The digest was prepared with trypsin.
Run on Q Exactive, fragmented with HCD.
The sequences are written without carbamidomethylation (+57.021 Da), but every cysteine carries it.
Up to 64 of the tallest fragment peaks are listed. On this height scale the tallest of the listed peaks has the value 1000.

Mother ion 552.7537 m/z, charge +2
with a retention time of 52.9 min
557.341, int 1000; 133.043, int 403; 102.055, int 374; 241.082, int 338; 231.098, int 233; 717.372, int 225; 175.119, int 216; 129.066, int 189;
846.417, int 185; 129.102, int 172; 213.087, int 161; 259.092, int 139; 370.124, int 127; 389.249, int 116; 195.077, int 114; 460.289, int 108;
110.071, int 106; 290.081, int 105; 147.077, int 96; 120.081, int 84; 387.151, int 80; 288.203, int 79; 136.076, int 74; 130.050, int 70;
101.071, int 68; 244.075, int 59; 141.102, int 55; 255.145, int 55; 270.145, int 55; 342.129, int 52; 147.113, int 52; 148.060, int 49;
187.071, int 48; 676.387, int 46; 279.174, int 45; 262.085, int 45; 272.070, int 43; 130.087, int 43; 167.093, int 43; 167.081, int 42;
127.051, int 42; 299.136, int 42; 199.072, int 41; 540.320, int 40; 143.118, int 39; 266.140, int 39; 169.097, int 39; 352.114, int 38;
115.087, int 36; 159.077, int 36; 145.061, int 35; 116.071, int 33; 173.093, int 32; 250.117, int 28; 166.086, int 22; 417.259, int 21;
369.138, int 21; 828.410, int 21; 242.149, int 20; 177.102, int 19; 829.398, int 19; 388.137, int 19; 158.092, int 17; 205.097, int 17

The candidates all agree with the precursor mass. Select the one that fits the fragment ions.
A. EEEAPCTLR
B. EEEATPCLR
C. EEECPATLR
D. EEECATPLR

Best fit: C
b and y ions with a match: 7 for A, 6 for B, 10 for C and 8 for D.

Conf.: high, 99%
Marked peaks: 175.119 [y1] | 288.203 [y2] | 389.249 [y3] | 460.289 [y4] | 557.341 [y5] | 279.174 [y5^2] | 717.372 [y6] | 846.417 [y7] | 259.092 [b2] | 388.137 [b3] | 158.092 [y1-NH3] | 540.320 [y5-NH3] | 828.410 [y7-H2O] | 241.082 [b2-H2O] | 370.124 [b3-H2O] | 102.055 [a1] | 231.098 [a2] | 141.102 [int(PA-CO)] | 169.097 [int(PA)] | 173.093 [int(AT)] | 262.085 [int(EC-CO)] | 270.145 [int(PAT)] | 272.070 [int(EC-H2O)] | 290.081 [int(EC)] | 133.043 [imm C(cam)]